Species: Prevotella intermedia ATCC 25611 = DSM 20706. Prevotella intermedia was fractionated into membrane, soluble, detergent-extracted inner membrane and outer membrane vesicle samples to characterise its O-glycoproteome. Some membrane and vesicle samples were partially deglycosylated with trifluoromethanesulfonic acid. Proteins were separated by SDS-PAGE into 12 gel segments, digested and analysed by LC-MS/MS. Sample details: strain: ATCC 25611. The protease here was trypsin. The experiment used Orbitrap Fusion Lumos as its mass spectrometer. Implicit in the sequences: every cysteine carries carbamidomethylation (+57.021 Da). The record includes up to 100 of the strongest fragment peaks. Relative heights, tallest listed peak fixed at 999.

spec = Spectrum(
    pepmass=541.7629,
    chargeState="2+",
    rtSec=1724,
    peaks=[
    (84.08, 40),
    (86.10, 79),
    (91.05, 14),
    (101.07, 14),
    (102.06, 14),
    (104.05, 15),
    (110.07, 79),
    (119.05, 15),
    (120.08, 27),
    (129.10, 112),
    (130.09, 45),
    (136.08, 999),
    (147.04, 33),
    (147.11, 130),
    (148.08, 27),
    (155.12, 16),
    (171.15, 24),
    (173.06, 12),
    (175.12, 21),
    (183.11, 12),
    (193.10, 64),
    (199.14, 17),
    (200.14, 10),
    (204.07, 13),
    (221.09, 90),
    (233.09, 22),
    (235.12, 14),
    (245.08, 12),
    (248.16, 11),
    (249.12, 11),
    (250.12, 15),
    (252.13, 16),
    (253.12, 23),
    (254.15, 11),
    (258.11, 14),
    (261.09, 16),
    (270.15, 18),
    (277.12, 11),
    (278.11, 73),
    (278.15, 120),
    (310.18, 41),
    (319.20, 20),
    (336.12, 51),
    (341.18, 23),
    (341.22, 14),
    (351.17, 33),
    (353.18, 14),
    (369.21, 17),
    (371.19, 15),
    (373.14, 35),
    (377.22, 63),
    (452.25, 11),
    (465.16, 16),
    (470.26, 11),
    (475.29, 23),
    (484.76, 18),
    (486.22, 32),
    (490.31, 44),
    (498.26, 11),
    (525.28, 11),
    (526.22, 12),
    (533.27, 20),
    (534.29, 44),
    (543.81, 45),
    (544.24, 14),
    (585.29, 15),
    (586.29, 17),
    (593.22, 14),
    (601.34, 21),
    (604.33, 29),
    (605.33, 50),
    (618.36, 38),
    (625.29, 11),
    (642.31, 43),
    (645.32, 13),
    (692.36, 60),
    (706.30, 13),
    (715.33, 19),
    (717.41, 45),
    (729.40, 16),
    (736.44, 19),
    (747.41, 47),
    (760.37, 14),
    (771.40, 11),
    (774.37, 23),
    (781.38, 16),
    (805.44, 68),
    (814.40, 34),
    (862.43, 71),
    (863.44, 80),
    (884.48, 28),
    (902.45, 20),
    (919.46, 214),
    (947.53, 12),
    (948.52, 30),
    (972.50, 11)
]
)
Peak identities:
- K-NH3 immonium, 84.08
- L/I immonium, 86.10
- Q immonium, 101.07
- E immonium, 102.06
- M immonium, 104.05
- y1-H2O, 129.10
- y1-NH3, 130.09
- Y immonium, 136.08
- y1, 147.11
- int GD, 173.06
- a2, 193.10
- b2, 221.09
- int DE, 245.08
- int EQ, 258.11
- y2, 278.15
- b3, 336.12
- int QLV, 341.22
- int EQL-H2O, 353.18
- int EQL, 371.19
- int DEQ, 373.14
- y3, 377.22
- b4, 465.16
- int EQLV, 470.26
- int DEQL, 486.22
- y4, 490.31
- b5, 593.22
- y5-NH3, 601.34
- y5, 618.36
- b6, 706.30
- y6-H2O, 729.40
- y6, 747.41
- y7, 862.43
- y8, 919.46
Best hit: YGDEQLVMK (confidence 0.99)
Modifications: none | Elemental formula: C47H75N11O16S | Mass error: -0.1 ppm | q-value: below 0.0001 | Neutral mass: 1081.511 Da